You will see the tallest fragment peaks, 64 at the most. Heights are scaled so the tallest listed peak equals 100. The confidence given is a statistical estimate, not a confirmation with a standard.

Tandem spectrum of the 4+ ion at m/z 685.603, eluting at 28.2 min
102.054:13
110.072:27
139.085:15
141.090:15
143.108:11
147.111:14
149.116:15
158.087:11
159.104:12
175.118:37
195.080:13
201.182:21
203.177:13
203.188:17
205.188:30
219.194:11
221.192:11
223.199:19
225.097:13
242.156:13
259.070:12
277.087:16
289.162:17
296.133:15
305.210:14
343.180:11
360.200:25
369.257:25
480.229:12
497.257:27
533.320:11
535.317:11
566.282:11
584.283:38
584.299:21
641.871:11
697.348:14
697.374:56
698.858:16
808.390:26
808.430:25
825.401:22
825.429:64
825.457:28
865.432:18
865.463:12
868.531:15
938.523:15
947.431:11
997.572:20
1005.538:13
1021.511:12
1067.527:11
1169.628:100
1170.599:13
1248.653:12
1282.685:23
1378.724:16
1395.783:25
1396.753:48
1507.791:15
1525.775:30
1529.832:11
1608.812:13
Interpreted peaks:
- y1 +R, 175.118
- y2 +N, 289.162
- y3 +A, 360.200
- y4 +H, 497.257
- y5 +S, 584.283
- y6 +L, 697.374
- y7 +Q, 825.429
- y8 +I, 938.523
- b1^2 +[iTRAQ8plex]-K[iTRAQ8plex], 369.257
- b5, 1169.628
- b6^2 +L, 641.871
- b7 +N, 1396.753
- y4-17, 480.229
- y5-18, 566.282
- y7-17, 808.390
- b8-18, 1507.791
- int. SH, 225.097
- int. EM[Oxidation], 277.087
- int. SHA, 296.133
- immonium E, 102.054
- immonium H, 110.072
- whole tag, 305.210
Interpretation: [iTRAQ8plex]-K[iTRAQ8plex]MEGDLNEM[Oxidation]EIQLSHANR, probability 99%
Chemical formula: C100[13C]14H191N33[15N]2O38S2; Intensity explained: 48%; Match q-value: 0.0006; Neutral mass: 2738.383 Da

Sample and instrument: The sample under study is from Felis catus. Recorded for this sample: time: 7 days post-infection. The enzyme used for digestion was trypsin. The experiment used TripleTOF 5600 as its mass spectrometer.